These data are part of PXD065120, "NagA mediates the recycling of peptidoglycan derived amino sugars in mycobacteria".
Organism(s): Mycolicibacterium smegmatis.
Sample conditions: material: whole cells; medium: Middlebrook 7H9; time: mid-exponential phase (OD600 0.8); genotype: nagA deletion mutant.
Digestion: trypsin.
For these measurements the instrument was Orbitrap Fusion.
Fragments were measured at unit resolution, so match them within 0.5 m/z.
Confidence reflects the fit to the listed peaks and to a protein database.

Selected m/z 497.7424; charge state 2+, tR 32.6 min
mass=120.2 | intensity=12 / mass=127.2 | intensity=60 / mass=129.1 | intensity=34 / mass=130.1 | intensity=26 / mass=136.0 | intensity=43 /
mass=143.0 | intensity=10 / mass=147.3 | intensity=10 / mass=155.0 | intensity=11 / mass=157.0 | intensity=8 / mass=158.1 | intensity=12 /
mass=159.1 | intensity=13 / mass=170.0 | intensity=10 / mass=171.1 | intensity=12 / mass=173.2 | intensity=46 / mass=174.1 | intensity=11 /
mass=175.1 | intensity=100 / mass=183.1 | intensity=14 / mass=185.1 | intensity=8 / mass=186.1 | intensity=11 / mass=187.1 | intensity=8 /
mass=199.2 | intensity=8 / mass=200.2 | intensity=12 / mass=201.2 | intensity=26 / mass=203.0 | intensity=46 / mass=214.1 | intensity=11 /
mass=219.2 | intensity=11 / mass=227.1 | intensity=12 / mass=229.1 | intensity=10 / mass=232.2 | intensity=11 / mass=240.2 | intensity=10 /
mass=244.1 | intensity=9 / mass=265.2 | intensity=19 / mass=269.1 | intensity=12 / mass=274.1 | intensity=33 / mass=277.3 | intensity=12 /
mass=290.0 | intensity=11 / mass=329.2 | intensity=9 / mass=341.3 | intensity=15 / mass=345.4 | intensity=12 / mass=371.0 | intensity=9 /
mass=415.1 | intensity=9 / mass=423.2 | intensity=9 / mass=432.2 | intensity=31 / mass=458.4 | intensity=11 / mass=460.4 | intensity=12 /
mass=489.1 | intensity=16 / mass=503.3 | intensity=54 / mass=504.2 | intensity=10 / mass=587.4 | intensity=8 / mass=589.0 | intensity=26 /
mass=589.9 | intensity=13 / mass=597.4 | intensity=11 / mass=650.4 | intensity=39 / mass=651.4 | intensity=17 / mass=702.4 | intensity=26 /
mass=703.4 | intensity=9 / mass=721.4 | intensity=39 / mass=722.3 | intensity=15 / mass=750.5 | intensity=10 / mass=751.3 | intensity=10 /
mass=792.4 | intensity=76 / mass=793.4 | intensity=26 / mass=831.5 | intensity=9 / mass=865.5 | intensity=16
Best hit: AMAAFAGAER [99%]
Mods: none; Chemical formula: C42H67N13O13S; Share of listed intensity explained: 40%; Bonds covered: 5 of 9; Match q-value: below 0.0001; Source protein: Zinc-ribbon domain-containing protein (MSMEI_2944, I7FL11); Taxon: Mycolicibacterium smegmatis; Precursor neutral mass: 993.470 Da
Annotation:
mass=120.2 | intensity=12 | assignment=none / mass=127.2 | intensity=60 | assignment=none / mass=129.1 | intensity=34 | assignment=none / mass=130.1 | intensity=26 | assignment=none / mass=136.0 | intensity=43 | assignment=none /
mass=143.0 | intensity=10 | assignment=none / mass=147.3 | intensity=10 | assignment=none / mass=155.0 | intensity=11 | assignment=none / mass=157.0 | intensity=8 | assignment=none / mass=158.1 | intensity=12 | assignment=none /
mass=159.1 | intensity=13 | assignment=none / mass=170.0 | intensity=10 | assignment=none / mass=171.1 | intensity=12 | assignment=none / mass=173.2 | intensity=46 | assignment=none / mass=174.1 | intensity=11 | assignment=none /
mass=175.1 | intensity=100 | assignment=y1 or a2 / mass=183.1 | intensity=14 | assignment=none / mass=185.1 | intensity=8 | assignment=b2-H2O / mass=186.1 | intensity=11 | assignment=none / mass=187.1 | intensity=8 | assignment=none /
mass=199.2 | intensity=8 | assignment=none / mass=200.2 | intensity=12 | assignment=none / mass=201.2 | intensity=26 | assignment=none / mass=203.0 | intensity=46 | assignment=b2 / mass=214.1 | intensity=11 | assignment=none /
mass=219.2 | intensity=11 | assignment=none / mass=227.1 | intensity=12 | assignment=none / mass=229.1 | intensity=10 | assignment=none / mass=232.2 | intensity=11 | assignment=none / mass=240.2 | intensity=10 | assignment=none /
mass=244.1 | intensity=9 | assignment=none / mass=265.2 | intensity=19 | assignment=none / mass=269.1 | intensity=12 | assignment=none / mass=274.1 | intensity=33 | assignment=b3 / mass=277.3 | intensity=12 | assignment=none /
mass=290.0 | intensity=11 | assignment=none / mass=329.2 | intensity=9 | assignment=none / mass=341.3 | intensity=15 | assignment=none / mass=345.4 | intensity=12 | assignment=none / mass=371.0 | intensity=9 | assignment=none /
mass=415.1 | intensity=9 | assignment=y4-NH3 / mass=423.2 | intensity=9 | assignment=none / mass=432.2 | intensity=31 | assignment=y4 / mass=458.4 | intensity=11 | assignment=none / mass=460.4 | intensity=12 | assignment=none /
mass=489.1 | intensity=16 | assignment=none / mass=503.3 | intensity=54 | assignment=y5 / mass=504.2 | intensity=10 | assignment=y5 13C / mass=587.4 | intensity=8 | assignment=none / mass=589.0 | intensity=26 | assignment=none /
mass=589.9 | intensity=13 | assignment=none / mass=597.4 | intensity=11 | assignment=none / mass=650.4 | intensity=39 | assignment=y6 / mass=651.4 | intensity=17 | assignment=y6 13C / mass=702.4 | intensity=26 | assignment=none /
mass=703.4 | intensity=9 | assignment=none / mass=721.4 | intensity=39 | assignment=y7 / mass=722.3 | intensity=15 | assignment=y7 13C / mass=750.5 | intensity=10 | assignment=none / mass=751.3 | intensity=10 | assignment=none /
mass=792.4 | intensity=76 | assignment=y8 / mass=793.4 | intensity=26 | assignment=y8 13C / mass=831.5 | intensity=9 | assignment=none / mass=865.5 | intensity=16 | assignment=none